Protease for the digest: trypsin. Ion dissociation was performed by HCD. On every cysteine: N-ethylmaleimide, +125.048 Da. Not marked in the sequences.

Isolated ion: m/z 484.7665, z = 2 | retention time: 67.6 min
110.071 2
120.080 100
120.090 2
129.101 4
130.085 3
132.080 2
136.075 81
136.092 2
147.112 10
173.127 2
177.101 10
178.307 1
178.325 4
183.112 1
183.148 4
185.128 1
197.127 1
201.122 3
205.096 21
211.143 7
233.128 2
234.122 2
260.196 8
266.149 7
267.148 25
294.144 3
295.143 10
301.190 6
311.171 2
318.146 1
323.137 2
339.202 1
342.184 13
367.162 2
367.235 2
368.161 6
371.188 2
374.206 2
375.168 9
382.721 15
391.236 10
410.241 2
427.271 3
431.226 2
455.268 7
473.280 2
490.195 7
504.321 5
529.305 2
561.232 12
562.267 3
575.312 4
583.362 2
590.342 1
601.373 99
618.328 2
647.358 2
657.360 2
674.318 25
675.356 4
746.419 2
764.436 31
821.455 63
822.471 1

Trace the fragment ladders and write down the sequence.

Precursor m/z = 484.7665, charge = 2+, neutral mass = 967.518 Da.

The y ladder begins at 19.018 (water plus a proton) and is read from the C-terminus:
y1 147.112: +128.094 = K
y2 260.196: +113.084 = L/I
y3 391.236: +131.040 = M
y4 504.321: +113.085 = L/I
y5 601.373: +97.052 = P
y6 764.436: +163.063 = Y
y7 821.455: +57.019 = G
Difference between MH+ and the last y ion: 147.07 = F

b ions, from the N-terminus, starting at a proton (1.007):
b2 205.096: +204.089 = possibly F + G (order not shown)
b3 368.161: +163.065 = Y

It matches FGYPLMLK, which is 967.520 Da by calculation. The ladders do not distinguish L from I.

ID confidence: firm, 99%
Explained peaks: 120.080 imm F | 601.373 y_5 | 136.075 imm Y | 821.455 y_7 | 764.436 y_6 | 205.096 b_2 | 382.721 y_6(2+) | 342.184 int. PLM | 391.236 y_3 | 177.101 a_2 | 147.112 y_1 | 260.196 y_2 | 211.143 int. PL | 455.268 int. PLML | 368.161 b_3 | 301.190 y_5(2+) | 504.321 y_4 | 129.101 y_1-H2O | 183.148 int. PL-CO | 130.085 y_1-NH3 | 431.226 int. GYPL | 374.206 y_3-NH3 | 318.146 int. GYP